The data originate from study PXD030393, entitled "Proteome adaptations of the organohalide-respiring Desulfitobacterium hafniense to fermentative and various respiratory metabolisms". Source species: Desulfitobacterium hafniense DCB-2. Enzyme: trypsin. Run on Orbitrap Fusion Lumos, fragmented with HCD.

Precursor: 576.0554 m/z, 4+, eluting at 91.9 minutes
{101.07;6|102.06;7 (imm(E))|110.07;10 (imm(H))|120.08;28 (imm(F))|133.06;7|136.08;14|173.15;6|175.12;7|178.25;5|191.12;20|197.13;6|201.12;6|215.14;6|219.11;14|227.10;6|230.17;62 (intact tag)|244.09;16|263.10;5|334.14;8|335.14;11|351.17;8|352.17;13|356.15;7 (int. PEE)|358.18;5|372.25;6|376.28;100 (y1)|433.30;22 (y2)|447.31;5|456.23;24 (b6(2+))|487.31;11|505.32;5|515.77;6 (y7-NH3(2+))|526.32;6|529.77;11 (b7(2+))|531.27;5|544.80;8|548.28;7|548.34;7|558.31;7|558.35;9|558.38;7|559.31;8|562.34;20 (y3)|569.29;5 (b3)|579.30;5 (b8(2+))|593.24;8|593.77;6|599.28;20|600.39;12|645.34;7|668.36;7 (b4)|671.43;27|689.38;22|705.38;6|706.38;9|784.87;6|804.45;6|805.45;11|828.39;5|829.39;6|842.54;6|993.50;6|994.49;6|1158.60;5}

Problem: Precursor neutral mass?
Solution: It comes to 2300.192 Da, via (m/z − 1.00728) × 4.

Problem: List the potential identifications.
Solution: [+229.1629]-DSHVWGFVPEENIEGK[+229.1629] [firm, 99%]

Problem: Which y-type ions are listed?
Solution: y1, y2 and y3.